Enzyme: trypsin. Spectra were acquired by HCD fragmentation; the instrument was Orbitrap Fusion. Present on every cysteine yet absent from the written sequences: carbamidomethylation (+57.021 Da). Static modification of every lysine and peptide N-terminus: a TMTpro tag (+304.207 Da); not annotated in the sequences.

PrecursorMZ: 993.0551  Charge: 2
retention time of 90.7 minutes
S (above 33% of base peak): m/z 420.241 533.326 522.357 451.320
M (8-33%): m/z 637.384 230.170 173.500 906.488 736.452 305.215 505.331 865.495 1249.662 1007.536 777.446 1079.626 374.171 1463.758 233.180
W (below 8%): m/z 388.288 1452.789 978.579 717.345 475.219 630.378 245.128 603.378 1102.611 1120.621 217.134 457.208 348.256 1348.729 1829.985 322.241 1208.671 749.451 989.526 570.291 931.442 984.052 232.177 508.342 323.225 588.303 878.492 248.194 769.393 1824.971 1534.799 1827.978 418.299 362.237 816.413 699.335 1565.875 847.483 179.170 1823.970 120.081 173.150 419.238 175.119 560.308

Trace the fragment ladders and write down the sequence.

Taking the precursor at m/z 993.0551 with its charge of 2+, we get a neutral mass of 1984.096 Da.

Reading the y ions from the C-terminus, with water plus a proton (19.018) as the start:
y1 451.320: +432.302 = K(+304.21)
y2 522.357: +71.037 = A
y3 637.384: +115.027 = D
y4 736.452: +99.068 = V
y5 865.495: +129.043 = E
y6 978.579: +113.084 = L/I
y7 1079.626: +101.047 = T
y8 1208.671: +129.045 = E
y10 1452.789: +244.118 = a gap that may be F + P, or L/I + M (this step gives no order)
y11 1565.875: +113.086 = L/I
What remains between the final y ion and the whole peptide (MH+)? 419.23 = D with the terminal +304.21

Start at 1.007 (a proton) and follow the b series from the N-terminus:
b1 420.241: +419.234 = D with the terminal +304.21
b2 533.326: +113.085 = L/I
b3 630.378: +97.052 = P
b4 777.446: +147.068 = F
b5 906.488: +129.042 = E
b6 1007.536: +101.048 = T
b7 1120.621: +113.085 = L/I
b8 1249.662: +129.041 = E
b9 1348.729: +99.067 = V
b10 1463.758: +115.029 = D
b11 1534.799: +71.041 = A
MH+ - H2O - last b ion: 432.29 = K(+304.21)

Peptide matched to the spectrum: DLPFETLEVDAK, computed mass 1984.101 Da. Note that the steps do not separate L from I.

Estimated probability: 99%
Ion assignments:
420.241,b1
533.326,b2
522.357,y2
451.320,y1
637.384,y3
906.488,b5
736.452,y4
305.215,tag ion
505.331,a2
865.495,y5
1249.662,b8
1007.536,b6
777.446,b4
1079.626,y7
374.171,int PFE
1463.758,b10
1452.789,y10
978.579,y6
717.345,int PFETLE
475.219,int PFET
630.378,b3
245.128,int PF
1102.611,b7-H2O
1120.621,b7
217.134,int PF-CO
1348.729,b9
1208.671,y8
749.451,a4
989.526,b6-H2O
984.052,prec-H2O++
588.303,int PFETL
878.492,a5
1534.799,b11
1565.875,y11
847.483,y5-H2O
120.081,imm. F